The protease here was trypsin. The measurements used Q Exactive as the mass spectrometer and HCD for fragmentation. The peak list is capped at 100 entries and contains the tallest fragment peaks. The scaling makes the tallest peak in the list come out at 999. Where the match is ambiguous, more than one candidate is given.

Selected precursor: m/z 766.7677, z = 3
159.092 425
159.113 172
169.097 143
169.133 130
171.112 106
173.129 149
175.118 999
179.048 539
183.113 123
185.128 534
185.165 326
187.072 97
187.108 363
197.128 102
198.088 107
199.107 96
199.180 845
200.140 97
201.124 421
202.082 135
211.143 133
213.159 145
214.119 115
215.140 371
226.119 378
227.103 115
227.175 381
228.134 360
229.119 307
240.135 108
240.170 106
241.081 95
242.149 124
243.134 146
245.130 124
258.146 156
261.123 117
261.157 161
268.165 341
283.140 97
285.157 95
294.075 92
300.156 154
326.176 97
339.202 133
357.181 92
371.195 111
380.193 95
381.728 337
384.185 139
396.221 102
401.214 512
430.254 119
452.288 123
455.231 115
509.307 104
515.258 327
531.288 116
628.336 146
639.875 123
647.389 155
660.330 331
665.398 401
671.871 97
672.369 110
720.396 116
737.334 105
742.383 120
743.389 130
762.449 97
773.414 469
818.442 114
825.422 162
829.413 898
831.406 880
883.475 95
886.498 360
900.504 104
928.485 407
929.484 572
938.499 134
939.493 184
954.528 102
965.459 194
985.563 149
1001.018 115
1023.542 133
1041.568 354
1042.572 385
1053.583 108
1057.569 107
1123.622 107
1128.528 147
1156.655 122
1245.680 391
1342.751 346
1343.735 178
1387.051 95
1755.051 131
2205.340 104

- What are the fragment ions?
  y1 +R at 175.12; y5 at 531.29; y6 +E at 660.33; y7 +L at 773.41; y8 +I at 886.50; y9 +V at 985.56; y11 +PY at 1245.68; y12^2 +P at 671.87; y13^2 +P at 720.40; b3 +GVG at 214.12; b8 at 665.40; b9 +P at 762.45; y17-18^2 at 900.50; b8-18 at 647.39; y12^2 M+1 at 672.37

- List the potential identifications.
  GVGLGPALPPPPPYVILEEGGIR
Reliability: very high, 99%
Other candidates: none in contention

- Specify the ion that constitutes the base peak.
  The peak at m/z 175.118 comes from y1, that is, the last residue (R), charge 1+.

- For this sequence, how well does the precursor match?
  Computed m/z 766.7667, giving +1.3 ppm error.

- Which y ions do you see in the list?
  y1, y5, y6, y7, y8, y9, y11, y12 and y13.

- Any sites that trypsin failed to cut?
  There are none.